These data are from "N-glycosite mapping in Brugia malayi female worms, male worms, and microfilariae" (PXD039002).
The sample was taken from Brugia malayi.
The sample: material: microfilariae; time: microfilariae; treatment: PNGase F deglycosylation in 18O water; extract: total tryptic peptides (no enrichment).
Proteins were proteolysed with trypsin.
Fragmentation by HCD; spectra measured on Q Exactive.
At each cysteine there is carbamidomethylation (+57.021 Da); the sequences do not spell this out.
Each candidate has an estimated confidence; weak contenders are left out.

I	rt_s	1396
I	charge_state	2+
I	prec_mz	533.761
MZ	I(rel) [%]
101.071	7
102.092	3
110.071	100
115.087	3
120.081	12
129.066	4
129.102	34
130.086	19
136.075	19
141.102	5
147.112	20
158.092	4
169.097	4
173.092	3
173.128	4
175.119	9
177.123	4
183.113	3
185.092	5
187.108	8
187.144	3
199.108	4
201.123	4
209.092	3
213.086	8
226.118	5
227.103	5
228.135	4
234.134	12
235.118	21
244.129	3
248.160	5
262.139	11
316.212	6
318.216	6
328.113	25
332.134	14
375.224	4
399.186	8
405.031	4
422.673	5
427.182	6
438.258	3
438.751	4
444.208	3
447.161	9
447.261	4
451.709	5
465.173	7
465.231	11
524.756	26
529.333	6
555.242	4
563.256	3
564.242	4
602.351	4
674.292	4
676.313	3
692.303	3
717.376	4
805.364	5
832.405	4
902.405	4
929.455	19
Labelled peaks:
y1 +K: 147.112
y2 +D: 262.139
y3 +I: 375.224
y5 +VQ: 602.351
y6 +D: 717.376
y7 +D: 832.405
y8 +P: 929.455
y8++: 465.231
b2 +HP: 235.118
b4 +DD: 465.173
b5 +V: 564.242
b6 +Q: 692.303
y1-H2O: 129.102
y1-NH3: 130.086
y2-H2O: 244.129
b3-H2O: 332.134
b4-H2O: 447.161
b6-H2O: 674.292
b8-H2O: 902.405
b8-H2O++: 451.709
precursor-H2O++: 524.756
internal-PD-CO: 185.092
internal-PD: 213.086
internal-VQ: 228.135
internal-PDD: 328.113
internal-PDDV: 427.182
internal-PDDVQ: 555.242
Imm-Q: 101.071
Imm-H: 110.071
Call: HPDDVQIDK [0.99]
Modifications: none
Matched intensity: 68%
Bond coverage: 8 of 8
Source protein: Bm9680 (Bma-erp-44.1, A0A0K0K040)
Position in protein: 303-311
Protein's organism: Brugia malayi
Observed mass: 1065.507 Da